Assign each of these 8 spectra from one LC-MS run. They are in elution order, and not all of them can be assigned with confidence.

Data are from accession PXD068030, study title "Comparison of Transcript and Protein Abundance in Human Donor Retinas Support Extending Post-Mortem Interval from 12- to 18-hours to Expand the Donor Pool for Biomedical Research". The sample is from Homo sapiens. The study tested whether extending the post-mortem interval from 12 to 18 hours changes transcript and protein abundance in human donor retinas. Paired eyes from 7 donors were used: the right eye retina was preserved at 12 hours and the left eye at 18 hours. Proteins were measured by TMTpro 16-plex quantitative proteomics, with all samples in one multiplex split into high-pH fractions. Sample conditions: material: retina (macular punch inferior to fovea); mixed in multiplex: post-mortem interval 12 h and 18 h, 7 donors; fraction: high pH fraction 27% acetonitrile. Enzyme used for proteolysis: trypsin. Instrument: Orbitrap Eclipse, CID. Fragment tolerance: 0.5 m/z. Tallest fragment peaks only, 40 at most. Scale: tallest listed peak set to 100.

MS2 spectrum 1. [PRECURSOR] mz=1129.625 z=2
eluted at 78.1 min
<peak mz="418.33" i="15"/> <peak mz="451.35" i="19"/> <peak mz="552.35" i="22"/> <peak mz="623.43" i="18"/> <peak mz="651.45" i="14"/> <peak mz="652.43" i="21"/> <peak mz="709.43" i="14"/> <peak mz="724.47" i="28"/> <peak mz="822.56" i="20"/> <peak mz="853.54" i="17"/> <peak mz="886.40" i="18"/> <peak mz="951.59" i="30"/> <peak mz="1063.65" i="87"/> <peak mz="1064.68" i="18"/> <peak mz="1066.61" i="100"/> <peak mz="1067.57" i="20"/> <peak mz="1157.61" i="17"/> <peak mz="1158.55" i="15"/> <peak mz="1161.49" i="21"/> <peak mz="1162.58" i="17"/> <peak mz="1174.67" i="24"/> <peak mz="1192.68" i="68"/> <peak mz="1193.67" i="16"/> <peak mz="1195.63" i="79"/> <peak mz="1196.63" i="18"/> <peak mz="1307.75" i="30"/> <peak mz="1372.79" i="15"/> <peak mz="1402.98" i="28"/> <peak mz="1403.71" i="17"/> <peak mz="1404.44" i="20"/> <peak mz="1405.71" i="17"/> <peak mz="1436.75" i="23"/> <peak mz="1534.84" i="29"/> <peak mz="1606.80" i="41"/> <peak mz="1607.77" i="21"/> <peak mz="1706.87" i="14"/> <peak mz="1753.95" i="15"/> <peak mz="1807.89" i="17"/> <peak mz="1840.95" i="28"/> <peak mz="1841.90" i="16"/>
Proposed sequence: (+304.21)-LSFGLEDEPLETATK(+304.21)
Confidence in the match: very high, 99%
Other possibilities: none found
Mods: a TMTpro tag on the N-terminus and a TMTpro tag on K15
Monoisotopic mass: 2257.2339 Da
Bonds covered: 13 of 14
Peak labels: 418.33 = b1+; 451.35 = y1+; 552.35 = y2+; 623.43 = y3+; 652.43 = b3+; 709.43 = b4+; 724.47 = y4+; 822.56 = b5+; 853.54 = y5+; 951.59 = b6+; 1063.65 = y7+; 1064.68 = y7+ isotope; 1066.61 = b7+; 1067.57 = b7+ isotope; 1174.67 = y8-H2O+; 1192.68 = y8+; 1193.67 = y8+ isotope; 1195.63 = b8+; 1196.63 = b8+ isotope; 1307.75 = y9+; 1405.71 = b10+; 1436.75 = y10+; 1534.84 = b11+; 1606.80 = y12+; 1607.77 = y12+ isotope; 1706.87 = b13+; 1753.95 = y13+; 1807.89 = b14+; 1840.95 = y14+; 1841.90 = y14+ isotope

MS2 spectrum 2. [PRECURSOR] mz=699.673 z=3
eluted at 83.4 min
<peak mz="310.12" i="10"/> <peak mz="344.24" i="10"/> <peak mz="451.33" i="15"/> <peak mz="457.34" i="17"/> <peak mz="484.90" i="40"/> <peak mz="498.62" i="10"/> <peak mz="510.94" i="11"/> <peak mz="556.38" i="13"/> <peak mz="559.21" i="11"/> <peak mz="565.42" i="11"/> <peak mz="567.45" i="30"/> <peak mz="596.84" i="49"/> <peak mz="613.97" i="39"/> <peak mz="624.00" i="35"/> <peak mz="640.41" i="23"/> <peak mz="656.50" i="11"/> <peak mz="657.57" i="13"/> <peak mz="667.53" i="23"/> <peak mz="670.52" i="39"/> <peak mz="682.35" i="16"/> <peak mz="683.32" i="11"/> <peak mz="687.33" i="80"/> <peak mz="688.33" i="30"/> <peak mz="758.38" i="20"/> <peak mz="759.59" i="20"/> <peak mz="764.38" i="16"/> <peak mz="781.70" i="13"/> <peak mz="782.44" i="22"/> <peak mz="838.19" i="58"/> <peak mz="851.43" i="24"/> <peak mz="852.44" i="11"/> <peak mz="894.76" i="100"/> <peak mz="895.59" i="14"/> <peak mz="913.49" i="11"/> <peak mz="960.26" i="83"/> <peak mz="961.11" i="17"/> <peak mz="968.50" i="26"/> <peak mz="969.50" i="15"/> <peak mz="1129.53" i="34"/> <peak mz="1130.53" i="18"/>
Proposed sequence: (+304.21)-FGSWMTDPLAPEGDNR
Confidence in the match: high, 90%
Other possibilities: none found
Mods: a TMTpro tag on the N-terminus
Monoisotopic mass: 2095.9958 Da
Bonds covered: 6 of 15
Peak labels: 344.24 = y6++; 484.90 = y9++; 613.97 = b8++; 670.52 = b9++; 687.33 = y6+; 688.33 = y6+ isotope; 758.38 = y7+; 764.38 = b4-H2O+; 782.44 = b4+; 913.49 = b5+; 968.50 = y9+; 969.50 = y9+ isotope; 1129.53 = b7+; 1130.53 = b7+ isotope

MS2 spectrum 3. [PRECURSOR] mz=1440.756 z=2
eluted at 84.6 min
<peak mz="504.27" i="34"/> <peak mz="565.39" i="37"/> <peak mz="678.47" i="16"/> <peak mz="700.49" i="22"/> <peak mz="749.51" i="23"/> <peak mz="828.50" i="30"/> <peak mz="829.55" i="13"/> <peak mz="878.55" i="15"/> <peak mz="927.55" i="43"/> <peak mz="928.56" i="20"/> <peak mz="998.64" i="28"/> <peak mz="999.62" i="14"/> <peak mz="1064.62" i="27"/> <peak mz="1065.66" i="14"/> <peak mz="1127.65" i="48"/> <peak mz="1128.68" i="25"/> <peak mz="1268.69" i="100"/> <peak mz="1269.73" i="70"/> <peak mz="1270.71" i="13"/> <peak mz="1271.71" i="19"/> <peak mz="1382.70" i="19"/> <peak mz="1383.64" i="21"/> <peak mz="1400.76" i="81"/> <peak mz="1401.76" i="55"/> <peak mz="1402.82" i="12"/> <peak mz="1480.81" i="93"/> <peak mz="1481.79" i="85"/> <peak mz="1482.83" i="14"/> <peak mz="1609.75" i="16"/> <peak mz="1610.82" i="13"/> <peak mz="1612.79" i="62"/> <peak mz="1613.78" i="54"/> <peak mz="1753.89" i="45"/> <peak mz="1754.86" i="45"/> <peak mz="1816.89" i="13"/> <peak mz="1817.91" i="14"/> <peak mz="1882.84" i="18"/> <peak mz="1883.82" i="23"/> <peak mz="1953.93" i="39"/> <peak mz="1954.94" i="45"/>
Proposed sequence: (+304.21)-AQPVQVAEGSEPDGFWEALGGK(+304.21)
Confidence in the match: very high, 99%
Other possibilities: none found
Mods: a TMTpro tag on the N-terminus and a TMTpro tag on K22
Monoisotopic mass: 2879.4951 Da
Bonds covered: 15 of 21
Peak labels: 504.27 = b2+; 565.39 = y3+; 678.47 = y4+; 700.49 = b4+; 749.51 = y5+; 828.50 = b5+; 829.55 = b5+ isotope; 878.55 = y6+; 927.55 = b6+; 928.56 = b6+ isotope; 998.64 = b7+; 999.62 = b7+ isotope; 1064.62 = y7+; 1065.66 = y7+ isotope; 1127.65 = b8+; 1128.68 = b8+ isotope; 1268.69 = y9+; 1269.73 = y9+ isotope; 1271.71 = b10+; 1382.70 = b11-H2O+; 1383.64 = y10+; 1400.76 = b11+; 1401.76 = b11+ isotope; 1480.81 = y11+; 1481.79 = y11+ isotope; 1609.75 = y12+; 1610.82 = y12+ isotope; 1612.79 = b13+; 1613.78 = b13+ isotope; 1753.89 = y14+; 1754.86 = y14+ isotope; 1816.89 = b15+; 1817.91 = b15+ isotope; 1882.84 = y15+; 1883.82 = y15+ isotope; 1953.93 = y16+; 1954.94 = y16+ isotope

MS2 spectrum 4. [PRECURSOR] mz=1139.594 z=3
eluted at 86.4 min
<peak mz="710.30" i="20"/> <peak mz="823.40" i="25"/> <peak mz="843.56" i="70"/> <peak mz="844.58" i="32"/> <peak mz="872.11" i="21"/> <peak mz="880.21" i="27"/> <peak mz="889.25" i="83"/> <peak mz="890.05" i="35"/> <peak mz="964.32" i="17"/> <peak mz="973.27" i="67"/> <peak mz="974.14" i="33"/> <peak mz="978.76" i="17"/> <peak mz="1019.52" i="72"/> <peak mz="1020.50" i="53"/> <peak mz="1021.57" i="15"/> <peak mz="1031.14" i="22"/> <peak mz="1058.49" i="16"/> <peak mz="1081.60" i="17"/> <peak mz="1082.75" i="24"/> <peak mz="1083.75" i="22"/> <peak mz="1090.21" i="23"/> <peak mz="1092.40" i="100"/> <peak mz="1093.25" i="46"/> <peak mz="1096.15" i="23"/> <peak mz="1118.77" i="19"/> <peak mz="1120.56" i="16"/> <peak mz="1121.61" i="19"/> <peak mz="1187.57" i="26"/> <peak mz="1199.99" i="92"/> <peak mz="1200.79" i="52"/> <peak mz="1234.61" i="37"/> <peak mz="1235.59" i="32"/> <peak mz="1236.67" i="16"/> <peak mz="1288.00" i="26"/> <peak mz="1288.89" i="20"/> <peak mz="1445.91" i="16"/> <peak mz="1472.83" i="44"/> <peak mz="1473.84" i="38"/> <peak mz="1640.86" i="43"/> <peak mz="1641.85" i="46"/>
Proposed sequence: (+304.21)-ITNPLPAASSTDPAPFANINTPVLQEDYR
Confidence in the match: high, 90%
Other possibilities: none found
Mods: a TMTpro tag on the N-terminus
Monoisotopic mass: 3415.7584 Da
Bonds covered: 10 of 28
Peak labels: 710.30 = y5+; 823.40 = y6+; 843.56 = b5+; 844.58 = b5+ isotope; 889.25 = y15++; 973.27 = y17++; 978.76 = b17++; 1019.52 = y8+; 1020.50 = y8+ isotope; 1082.75 = b8+; 1092.40 = b19++; 1120.56 = y9+; 1199.99 = b21++; 1234.61 = y10+; 1235.59 = y10+ isotope; 1288.00 = y24++; 1472.83 = b12+; 1473.84 = b12+ isotope; 1640.86 = b14+; 1641.85 = b14+ isotope

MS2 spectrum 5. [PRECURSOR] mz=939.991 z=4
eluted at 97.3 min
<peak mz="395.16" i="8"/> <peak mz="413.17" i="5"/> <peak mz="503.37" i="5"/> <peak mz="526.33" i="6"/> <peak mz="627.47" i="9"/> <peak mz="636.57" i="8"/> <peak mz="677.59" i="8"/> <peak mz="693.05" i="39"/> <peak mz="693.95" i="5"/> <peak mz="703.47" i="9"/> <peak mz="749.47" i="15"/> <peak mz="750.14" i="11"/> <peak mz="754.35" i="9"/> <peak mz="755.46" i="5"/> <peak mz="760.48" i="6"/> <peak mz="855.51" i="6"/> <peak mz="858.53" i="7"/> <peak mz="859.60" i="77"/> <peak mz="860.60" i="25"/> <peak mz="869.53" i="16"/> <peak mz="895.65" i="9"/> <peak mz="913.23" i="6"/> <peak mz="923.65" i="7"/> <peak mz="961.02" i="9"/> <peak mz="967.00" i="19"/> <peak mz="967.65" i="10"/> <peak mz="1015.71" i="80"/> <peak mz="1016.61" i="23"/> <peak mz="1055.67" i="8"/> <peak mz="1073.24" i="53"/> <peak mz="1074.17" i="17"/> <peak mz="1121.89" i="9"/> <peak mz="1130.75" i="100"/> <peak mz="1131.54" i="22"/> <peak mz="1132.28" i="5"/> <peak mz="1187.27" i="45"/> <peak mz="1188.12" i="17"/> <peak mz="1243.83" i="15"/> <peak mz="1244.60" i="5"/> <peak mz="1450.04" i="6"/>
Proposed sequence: (+304.21)-VVSIGVPVSELLDDPSGPAGSLTSVEFC(+57.02)GGTHLR
Confidence in the match: high, 90%
Other possibilities: none found
Mods: a TMTpro tag on the N-terminus and carbamidomethylation on C28
Monoisotopic mass: 3755.9365 Da
Bonds covered: 13 of 33
Peak labels: 503.37 = b2+; 526.33 = y4+; 636.57 = b10++; 677.59 = y20+++; 693.05 = b11++; 703.47 = b4+; 749.47 = b12++; 754.35 = y22+++; 760.48 = b5+; 859.60 = b6+; 860.60 = b6+ isotope; 913.23 = b15++; 923.65 = y18++; 961.02 = y28-H2O+++; 967.00 = y19++ or y28+++; 1015.71 = y20++; 1055.67 = b8+; 1073.24 = y21++; 1121.89 = y22-H2O++ or y22-NH3++; 1130.75 = y22++; 1132.28 = b21-H2O++; 1187.27 = y23++; 1243.83 = y24++; 1450.04 = y28++

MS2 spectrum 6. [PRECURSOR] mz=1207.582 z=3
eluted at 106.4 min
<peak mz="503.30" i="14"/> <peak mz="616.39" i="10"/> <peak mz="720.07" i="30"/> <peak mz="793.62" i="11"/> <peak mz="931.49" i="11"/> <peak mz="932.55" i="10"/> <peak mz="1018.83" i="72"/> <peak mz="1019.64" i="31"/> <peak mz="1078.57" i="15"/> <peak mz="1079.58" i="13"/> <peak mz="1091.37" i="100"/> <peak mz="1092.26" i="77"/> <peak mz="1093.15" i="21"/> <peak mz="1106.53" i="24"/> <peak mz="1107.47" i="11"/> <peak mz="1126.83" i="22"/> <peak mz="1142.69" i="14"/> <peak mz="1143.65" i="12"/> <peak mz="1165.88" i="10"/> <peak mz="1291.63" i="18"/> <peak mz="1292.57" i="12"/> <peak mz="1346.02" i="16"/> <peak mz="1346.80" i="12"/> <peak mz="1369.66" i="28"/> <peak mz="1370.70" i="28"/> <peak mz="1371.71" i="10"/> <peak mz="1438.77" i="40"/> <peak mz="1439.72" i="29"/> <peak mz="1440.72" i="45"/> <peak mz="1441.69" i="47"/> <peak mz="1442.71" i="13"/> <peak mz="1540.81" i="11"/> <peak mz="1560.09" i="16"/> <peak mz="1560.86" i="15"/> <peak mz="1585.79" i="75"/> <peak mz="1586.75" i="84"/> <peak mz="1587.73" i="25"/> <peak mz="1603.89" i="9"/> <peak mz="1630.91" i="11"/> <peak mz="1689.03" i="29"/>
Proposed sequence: (+304.21)-LSGGDDDAAGQFFPEAAQVAYQM(+15.99)WELSAVAR
Confidence in the match: high, 90%
Other possibilities: none found
Mods: a TMTpro tag on the N-terminus and oxidation on M23
Monoisotopic mass: 3619.7214 Da
Bonds covered: 10 of 30
Peak labels: 503.30 = y5+; 616.39 = y6+; 720.07 = b12++; 793.62 = b13++; 931.49 = y8+; 1018.83 = y18++; 1078.57 = y9+; 1079.58 = y9+ isotope; 1091.37 = b19++; 1106.53 = b9+; 1107.47 = b9+ isotope; 1126.83 = b20++; 1165.88 = y20++; 1291.63 = b11+; 1292.57 = b11+ isotope; 1346.02 = b23++; 1369.66 = y11+; 1370.70 = y11+ isotope; 1438.77 = b24++ or b12+; 1440.72 = y12+; 1441.69 = y12+ isotope; 1560.09 = b26++; 1585.79 = b13+; 1586.75 = b13+ isotope

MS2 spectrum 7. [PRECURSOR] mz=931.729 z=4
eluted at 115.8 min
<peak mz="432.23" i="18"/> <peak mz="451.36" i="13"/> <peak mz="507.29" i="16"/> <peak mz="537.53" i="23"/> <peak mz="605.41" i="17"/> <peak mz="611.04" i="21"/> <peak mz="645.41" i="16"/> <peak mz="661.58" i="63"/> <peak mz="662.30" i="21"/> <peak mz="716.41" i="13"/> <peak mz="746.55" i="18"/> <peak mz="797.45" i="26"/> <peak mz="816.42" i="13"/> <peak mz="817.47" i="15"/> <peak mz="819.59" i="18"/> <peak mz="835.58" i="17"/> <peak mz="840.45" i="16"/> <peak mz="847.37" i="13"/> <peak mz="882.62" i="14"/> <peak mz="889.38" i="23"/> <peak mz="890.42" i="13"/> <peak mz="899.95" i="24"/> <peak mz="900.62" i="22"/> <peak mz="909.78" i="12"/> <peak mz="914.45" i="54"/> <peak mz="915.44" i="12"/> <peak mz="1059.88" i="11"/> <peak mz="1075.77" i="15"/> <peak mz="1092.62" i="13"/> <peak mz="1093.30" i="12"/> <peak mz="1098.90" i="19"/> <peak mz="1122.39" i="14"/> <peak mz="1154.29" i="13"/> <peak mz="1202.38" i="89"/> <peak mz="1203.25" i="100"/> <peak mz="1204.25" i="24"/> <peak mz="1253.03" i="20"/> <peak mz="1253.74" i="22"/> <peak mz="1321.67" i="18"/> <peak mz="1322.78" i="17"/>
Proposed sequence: (+304.21)-AQTPIEEFTPTPAFPALQYLESVDEGGVAWR
Confidence in the match: high, 90%
Other possibilities: none found
Mods: a TMTpro tag on the N-terminus
Monoisotopic mass: 3722.8793 Da
Bonds covered: 6 of 30
Peak labels: 432.23 = y3+; 605.41 = b3+; 645.41 = y6+; 661.58 = b9++; 797.45 = b5-H2O+; 889.38 = y8+; 890.42 = y8+ isotope; 1202.38 = y22++; 1253.03 = y23++; 1321.67 = b9+; 1322.78 = b9+ isotope

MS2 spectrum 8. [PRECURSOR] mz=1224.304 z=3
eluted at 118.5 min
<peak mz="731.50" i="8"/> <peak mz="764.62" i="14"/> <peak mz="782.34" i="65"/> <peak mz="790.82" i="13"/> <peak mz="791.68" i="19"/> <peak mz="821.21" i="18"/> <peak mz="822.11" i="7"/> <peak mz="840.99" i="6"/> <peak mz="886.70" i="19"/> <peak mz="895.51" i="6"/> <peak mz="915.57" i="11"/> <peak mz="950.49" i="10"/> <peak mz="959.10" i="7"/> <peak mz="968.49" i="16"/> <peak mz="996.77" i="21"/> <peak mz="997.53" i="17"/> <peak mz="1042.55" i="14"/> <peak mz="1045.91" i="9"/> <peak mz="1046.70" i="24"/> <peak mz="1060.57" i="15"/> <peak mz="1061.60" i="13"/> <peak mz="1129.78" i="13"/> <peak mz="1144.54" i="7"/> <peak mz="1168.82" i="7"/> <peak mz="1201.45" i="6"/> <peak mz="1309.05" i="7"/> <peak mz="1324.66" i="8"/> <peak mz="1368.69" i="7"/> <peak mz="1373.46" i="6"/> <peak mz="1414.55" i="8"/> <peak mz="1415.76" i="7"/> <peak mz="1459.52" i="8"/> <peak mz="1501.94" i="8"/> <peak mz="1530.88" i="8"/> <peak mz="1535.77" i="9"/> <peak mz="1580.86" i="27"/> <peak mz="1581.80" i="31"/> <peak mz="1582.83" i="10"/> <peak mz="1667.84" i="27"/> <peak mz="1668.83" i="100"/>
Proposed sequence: (+304.21)-DNNPVVVLENELMYGVPFEFPPEAQSK(+304.21)
Confidence in the match: low, 60%
Other possibilities: none found
Peak labels: 764.62 = b11++; 790.82 = y11++; 821.21 = b12++; 886.70 = b13++; 915.57 = a6+; 950.49 = y14++; 959.10 = b14-H2O++; 968.49 = b14++; 996.77 = b15++; 1042.55 = b7+; 1045.91 = b16++; 1060.57 = y7+; 1414.55 = y22++; 1580.86 = y11+; 1581.80 = y11+ isotope